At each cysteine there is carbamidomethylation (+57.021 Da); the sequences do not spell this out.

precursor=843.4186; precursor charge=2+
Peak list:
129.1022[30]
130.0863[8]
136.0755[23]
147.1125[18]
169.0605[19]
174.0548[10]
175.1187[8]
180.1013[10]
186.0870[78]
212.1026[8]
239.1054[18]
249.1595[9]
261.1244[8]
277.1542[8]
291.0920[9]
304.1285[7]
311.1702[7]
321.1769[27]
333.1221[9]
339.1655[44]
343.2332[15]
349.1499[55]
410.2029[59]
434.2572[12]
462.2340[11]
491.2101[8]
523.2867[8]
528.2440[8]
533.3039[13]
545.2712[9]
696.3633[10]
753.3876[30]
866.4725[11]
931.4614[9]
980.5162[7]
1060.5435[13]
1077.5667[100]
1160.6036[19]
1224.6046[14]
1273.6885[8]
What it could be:
* GQYLM(ox)PNIGYGSNKK [99%]
Formula: C74H116N20O23S; Calculated monoisotopic mass: 1684.8243 Da; Bonds covered: 10 of 14; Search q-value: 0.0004; Measured neutral mass: 1684.823 Da; Order not shown by the fragments: G1-Q2, G11-K14
Identified fragments:
mz,ion
129.10,y1-H2O
130.09,y1-NH3
136.08,imm(Y)
147.11,y1
169.06,b2-NH3
186.09,b2
212.10,internal PN
249.16,internal YL-CO
261.12,internal LM(ox)
277.15,internal YL
349.15,b3
462.23,b4
533.30,y5
545.27,b5-CH4SO
696.36,y6
753.39,y7
866.47,y8
980.52,y9
1060.54,y10-NH3
1077.57,y10
1160.60,y11-CH4SO
1224.60,y11
1273.69,y12-CH4SO

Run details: Species in the dataset: Spodoptera frugiperda and Trichoplusia ni. Sample details: strain: Sf21; material: cells; extract: tryptic peptides, high pH reversed-phase prefractionated; method: MaxQuant Andromeda peak list, HCD FTMS. Cleavage enzyme: trypsin. Processing: isotope clusters collapsed and converted to charge 1; other peaks left as measured.